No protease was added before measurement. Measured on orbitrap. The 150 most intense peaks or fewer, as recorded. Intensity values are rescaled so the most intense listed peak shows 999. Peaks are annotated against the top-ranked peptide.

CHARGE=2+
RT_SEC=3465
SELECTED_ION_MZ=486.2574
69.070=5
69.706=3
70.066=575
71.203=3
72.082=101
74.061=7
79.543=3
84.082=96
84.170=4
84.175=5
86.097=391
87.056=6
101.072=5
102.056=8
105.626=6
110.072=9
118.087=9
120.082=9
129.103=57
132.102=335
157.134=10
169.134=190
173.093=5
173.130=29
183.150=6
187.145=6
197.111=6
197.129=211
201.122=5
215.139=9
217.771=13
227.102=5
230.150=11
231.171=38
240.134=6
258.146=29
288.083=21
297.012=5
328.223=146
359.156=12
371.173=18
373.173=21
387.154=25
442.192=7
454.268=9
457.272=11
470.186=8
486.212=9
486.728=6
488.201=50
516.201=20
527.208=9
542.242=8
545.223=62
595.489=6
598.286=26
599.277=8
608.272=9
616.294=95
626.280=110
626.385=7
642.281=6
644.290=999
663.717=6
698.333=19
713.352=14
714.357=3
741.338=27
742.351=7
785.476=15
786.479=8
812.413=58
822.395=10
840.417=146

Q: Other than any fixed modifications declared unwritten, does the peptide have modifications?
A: No, nothing to report.

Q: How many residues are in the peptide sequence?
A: 9 residues.

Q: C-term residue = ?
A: Leucine or isoleucine, i.e. L/I.

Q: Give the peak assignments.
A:
  132.10 y1
  231.17 y2
  328.22 y3
  258.15 b2
  373.17 b3
  488.20 b4
  545.22 b5
  644.29 b6
  741.34 b7
  371.17 b7++
  840.42 b8
  240.13 b2-H2O
  470.19 b4-H2O
  527.21 b5-H2O
  626.28 b6-H2O
  822.40 b8-H2O
  230.15 a2
  616.29 a6
  713.35 a7
  812.41 a8
  169.13 int. VP-CO
  197.13 int. VP
  288.08 int. DDG
  387.15 int. DDGV
  70.07 imm P
  72.08 imm V
  84.08 imm K-NH3
  86.10 imm L/I
  102.06 imm E
  714.36 a7 isotope

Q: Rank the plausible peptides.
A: KEDDGVPVI (99%)

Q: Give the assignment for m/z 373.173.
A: m/z 373.173, ion b3, the first 3 residues (KED), charge 1+.